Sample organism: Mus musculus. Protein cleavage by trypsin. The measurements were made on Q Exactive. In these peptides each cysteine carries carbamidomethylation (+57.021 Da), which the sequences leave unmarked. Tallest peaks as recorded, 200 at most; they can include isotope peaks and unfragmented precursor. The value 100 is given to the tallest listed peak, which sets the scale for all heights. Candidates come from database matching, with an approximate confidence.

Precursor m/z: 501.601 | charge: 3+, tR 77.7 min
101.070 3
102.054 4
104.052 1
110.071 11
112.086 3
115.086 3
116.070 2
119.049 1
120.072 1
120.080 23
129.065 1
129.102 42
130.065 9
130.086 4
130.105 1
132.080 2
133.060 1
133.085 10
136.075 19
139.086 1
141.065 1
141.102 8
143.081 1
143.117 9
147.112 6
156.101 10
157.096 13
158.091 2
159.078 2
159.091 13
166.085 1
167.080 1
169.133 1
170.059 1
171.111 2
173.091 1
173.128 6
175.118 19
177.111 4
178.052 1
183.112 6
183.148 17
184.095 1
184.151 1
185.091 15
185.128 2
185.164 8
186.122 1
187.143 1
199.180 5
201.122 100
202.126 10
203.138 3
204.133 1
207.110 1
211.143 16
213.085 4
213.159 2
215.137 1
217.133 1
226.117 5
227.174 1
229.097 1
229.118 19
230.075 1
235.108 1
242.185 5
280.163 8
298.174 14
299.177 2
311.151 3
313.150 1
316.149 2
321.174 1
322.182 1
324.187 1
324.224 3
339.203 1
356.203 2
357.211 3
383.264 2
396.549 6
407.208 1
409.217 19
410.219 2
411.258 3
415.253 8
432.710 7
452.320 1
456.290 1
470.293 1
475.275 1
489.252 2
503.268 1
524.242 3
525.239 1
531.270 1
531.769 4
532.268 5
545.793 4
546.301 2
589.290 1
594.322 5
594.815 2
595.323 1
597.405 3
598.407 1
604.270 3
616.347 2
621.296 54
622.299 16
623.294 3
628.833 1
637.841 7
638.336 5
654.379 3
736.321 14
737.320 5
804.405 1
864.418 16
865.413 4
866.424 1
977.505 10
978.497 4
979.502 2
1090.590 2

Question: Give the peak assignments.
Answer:
175.118 → y1+ +R
322.182 → y2+ +F
409.217 → y3+ +S
524.242 → y4+ +D
621.296 → y5+ +P
311.151 → y5++
736.321 → y6+ +D
864.418 → y7+ +K
432.710 → y7++
977.505 → y8+ +L
489.252 → y8++
1090.590 → y9+ +L
545.793 → y9++
594.322 → y10++ +P
396.549 → y10+++
637.841 → y11++ +S
229.118 → b2+ +DI
316.149 → b3+ +S
158.091 → y1-NH3+
604.270 → y5-NH3+
628.833 → y11-H2O++
201.122 → a2+
157.096 → int. SP-CO
167.080 → int. SP-H2O
183.148 → int. PL-CO
185.091 → int. SP
199.180 → int. LL-CO
207.110 → int. SF-CO
211.143 → int. PL
213.085 → int. DP
227.174 → int. LL
235.108 → int. SF
242.185 → int. LK
280.163 → int. ISP-H2O
298.174 → int. ISP
324.224 → int. PLL
357.211 → int. LKD
411.258 → int. ISPL
452.320 → int. PLLK
470.293 → int. LLKD
112.086 → immonium R-NH3
120.080 → immonium F
184.151 → int. PL-CO iso1
202.126 → a2+ iso1
299.177 → int. ISP iso1
410.219 → y3+ iso1
622.299 → y5+ iso1
737.320 → y6+ iso1
865.413 → y7+ iso1
866.424 → y7+ iso2

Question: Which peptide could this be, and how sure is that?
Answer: DISPLLKDPDSFR [0.99]